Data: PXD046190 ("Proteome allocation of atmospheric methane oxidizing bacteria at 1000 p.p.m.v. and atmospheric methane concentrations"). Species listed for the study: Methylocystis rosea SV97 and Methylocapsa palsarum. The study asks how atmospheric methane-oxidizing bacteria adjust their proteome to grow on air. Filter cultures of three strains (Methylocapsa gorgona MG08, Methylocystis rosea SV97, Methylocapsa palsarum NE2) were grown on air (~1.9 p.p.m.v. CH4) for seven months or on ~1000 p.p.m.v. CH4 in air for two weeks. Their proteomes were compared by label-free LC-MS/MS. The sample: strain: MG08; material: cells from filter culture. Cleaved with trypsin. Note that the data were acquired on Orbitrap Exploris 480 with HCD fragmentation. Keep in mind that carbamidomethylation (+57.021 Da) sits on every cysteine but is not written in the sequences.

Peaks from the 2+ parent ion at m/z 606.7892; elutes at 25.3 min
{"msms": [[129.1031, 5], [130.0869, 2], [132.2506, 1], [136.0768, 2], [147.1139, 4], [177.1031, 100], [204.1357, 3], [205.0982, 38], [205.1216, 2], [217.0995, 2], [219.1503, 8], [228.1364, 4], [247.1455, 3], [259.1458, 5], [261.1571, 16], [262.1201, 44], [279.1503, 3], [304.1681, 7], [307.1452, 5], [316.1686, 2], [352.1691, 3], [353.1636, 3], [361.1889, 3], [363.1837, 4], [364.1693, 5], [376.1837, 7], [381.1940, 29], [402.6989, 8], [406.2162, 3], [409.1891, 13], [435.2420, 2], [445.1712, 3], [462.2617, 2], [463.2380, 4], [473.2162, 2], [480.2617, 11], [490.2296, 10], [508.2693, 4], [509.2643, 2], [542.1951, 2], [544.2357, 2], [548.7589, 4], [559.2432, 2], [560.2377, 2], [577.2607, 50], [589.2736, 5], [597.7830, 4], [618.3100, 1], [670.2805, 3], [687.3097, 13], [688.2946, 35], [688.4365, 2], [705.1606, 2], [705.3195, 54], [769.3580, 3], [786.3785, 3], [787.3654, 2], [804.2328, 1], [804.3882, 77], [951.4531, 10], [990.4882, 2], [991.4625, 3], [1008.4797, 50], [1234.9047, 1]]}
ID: GFGFVQSNDGGK
Assignment confidence: 0.99
Mass error: +5.6 ppm; Intensity explained: 87%; Bond coverage: 10 of 11; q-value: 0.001; Organism: Methylocapsa palsarum
Fragment matches: y1 147.11, y2 204.14, y3 261.16, y4 376.18, y5 490.23, y6 577.26, y7 705.32, y7^2 353.16, y8 804.39, y8^2 402.70, y9 951.45, y10 1008.48, b2 205.10, b3 262.12, b4 409.19, y1-18 129.10, y1-17 130.09, y6-17 560.24, y7-18 687.31, y7-17 688.29, y8-18 786.38, y8-17 787.37, y10-17 991.46, b6-18 618.31, a2 177.10, a4 381.19, precursor-18^2 597.78, FV-28 internal 219.15, VQ internal 228.14, FV internal 247.15, GFV internal 304.17, FGF internal 352.17, QSND internal 445.17